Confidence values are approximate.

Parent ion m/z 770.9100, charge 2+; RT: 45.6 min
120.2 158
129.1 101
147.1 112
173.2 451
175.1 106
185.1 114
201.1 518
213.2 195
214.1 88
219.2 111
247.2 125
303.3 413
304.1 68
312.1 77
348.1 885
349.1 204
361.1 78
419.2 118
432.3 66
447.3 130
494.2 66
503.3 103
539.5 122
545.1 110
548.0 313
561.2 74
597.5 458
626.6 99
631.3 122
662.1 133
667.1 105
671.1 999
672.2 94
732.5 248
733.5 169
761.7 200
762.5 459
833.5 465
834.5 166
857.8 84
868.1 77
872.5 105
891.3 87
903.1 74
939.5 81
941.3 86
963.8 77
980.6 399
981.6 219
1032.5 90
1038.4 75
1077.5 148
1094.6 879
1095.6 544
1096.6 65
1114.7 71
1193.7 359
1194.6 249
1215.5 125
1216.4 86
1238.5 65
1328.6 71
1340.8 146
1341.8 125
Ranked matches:
#1 SLFVNFTTQAERK 99%
PTMs: none
Calculated mass: 1539.8045 Da
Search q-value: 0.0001
Organism: Mus musculus
Observed mass: 1539.805 Da
Order taken from the database: S1-L2
Fragment annotation: 120.2 is Imm-F, 129.1 is y1-H2O, 147.1 is y1, 173.2 is a2, 201.1 is b2, 303.3 is y2, 348.1 is b3, 432.3 is y3, 447.3 is b4, 503.3 is y4, 548.0 is y9++, 597.5 is y10++, 631.3 is y5, 671.1 is y11++, 732.5 is y6, 833.5 is y7, 834.5 is y7 iso1, 980.6 is y8, 981.6 is y8 iso1, 1077.5 is y9-NH3, 1094.6 is y9, 1095.6 is y9 iso1, 1193.7 is y10, 1194.6 is y10 iso1, 1238.5 is b11, 1340.8 is y11, 1341.8 is y11 iso1

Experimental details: The sample was obtained from Mus musculus. Recorded for this sample: strain: Swiss; material: brain synaptic membrane fraction; time: postnatal day 15; extract: immunoprecipitation, on-bead tryptic digest. The proteins had been digested by trypsin. Fragmentation: HCD; instrument: Orbitrap Fusion Lumos. Fragment tolerance: 0.5 m/z.